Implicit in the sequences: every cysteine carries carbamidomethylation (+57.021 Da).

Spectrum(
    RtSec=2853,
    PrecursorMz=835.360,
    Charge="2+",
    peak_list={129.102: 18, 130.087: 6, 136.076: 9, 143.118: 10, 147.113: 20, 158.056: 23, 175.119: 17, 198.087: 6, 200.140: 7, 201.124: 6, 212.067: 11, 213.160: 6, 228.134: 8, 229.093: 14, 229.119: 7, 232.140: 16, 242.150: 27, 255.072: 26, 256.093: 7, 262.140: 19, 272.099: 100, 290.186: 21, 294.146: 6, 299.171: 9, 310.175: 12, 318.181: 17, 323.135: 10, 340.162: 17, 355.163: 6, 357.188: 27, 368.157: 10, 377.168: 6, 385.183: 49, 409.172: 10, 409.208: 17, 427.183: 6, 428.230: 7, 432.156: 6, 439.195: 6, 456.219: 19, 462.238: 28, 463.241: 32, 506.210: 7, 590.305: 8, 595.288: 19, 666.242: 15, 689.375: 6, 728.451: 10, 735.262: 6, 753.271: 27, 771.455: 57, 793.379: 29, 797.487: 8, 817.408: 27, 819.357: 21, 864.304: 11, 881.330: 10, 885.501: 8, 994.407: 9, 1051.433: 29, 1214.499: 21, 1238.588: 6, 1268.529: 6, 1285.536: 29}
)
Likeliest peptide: [+43.0058]-NNIAYGLQSCEDDK
Probability: 99%
Close rivals: n/a
Intensity explained: 55%; Backbone bonds with an ion: 13 of 13; From protein: Antigen peptide transporter 2 (TAP2, Q03519); Location: 562-575; Species: Homo sapiens; Observed mass: 1668.705 Da
Fragment annotation:
ion	m/z
y1-H2O	129.102
y1-NH3	130.087
immonium Y	136.076
y1	147.113
b1	158.056
internal-NI-CO	200.140
internal-NI	228.134
internal-LQ	242.150
b2-NH3	255.072
y2	262.140
b2	272.099
internal-NIA	299.171
a3	357.188
b3-NH3	368.157
y3	377.168
b3	385.183
b4-NH3	439.195
b4	456.219
internal-NIAY	462.238
y4	506.210
y5	666.242
y6-H2O	735.262
y6	753.271
y7-NH3	864.304
y7	881.330
y8	994.407
y9	1051.433
y10	1214.499
y11	1285.536

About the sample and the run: Origin (species): Homo sapiens. Sample details: clinical group: histologically normal; time: adult; material: CD4+ T cells; extract: basic reversed-phase peptide fractionation; method: basic reversed-phase fractionation, LTQ Orbitrap Elite; fraction: 21. enzyme=trypsin. The spectra were recorded with HCD fragmentation.